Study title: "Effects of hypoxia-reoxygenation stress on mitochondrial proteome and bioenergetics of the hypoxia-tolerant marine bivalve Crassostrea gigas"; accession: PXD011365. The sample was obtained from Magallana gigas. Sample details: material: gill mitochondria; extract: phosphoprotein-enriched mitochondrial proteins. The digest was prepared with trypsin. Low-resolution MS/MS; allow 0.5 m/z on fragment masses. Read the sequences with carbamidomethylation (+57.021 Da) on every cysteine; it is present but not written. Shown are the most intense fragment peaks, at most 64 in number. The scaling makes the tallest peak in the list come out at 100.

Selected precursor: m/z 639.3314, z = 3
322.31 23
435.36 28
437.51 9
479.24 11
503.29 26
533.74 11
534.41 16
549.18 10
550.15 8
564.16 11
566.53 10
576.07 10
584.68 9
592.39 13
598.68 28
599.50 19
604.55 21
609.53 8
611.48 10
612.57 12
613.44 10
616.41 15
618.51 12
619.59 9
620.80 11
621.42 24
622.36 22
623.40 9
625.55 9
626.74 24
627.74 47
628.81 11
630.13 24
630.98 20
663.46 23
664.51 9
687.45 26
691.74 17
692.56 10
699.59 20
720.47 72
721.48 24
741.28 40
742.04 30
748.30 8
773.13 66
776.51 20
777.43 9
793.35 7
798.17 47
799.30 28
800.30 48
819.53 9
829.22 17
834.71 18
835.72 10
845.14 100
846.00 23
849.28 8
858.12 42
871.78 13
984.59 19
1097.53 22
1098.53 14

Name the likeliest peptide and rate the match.
NLPSVDNLDEVGEVIFR (prob. 0.99)

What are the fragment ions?
| m/z | ion |
|---|---|
| 322.31 | y2 +FR |
| 435.36 | y3 +I |
| 534.41 | y4 +V |
| 663.46 | y5 +E |
| 720.47 | y6 +G |
| 819.53 | y7 +V |
| 845.14 | y15^2 |
| 1097.53 | b10 |
| 627.74 | b12^2 +VG |
| 741.28 | b14^2 +EV |
| 798.17 | b15^2 +I |
| 871.78 | b16^2 +F |
| 609.53 | b6-17 |
| 618.51 | b12-18^2 |
| 664.51 | y5 13C |
| 721.48 | y6 13C |
| 1098.53 | b10 13C |

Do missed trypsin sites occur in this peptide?
Missed sites: 0.

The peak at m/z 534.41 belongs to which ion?
The ion y4 gives the peak at m/z 534.41; it corresponds to the last 4 residues (VIFR), charge 1+.

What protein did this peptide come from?
Constitutive coactivator of PPAR-gamma-like protein 1-like protein (CGI_10003331, K1PD57), residues 283 to 299.

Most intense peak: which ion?
The ion observed at m/z 845.14 is y15^2. It represents the last 15 residues (PSVDNLDEVGEVIFR), charge 2+.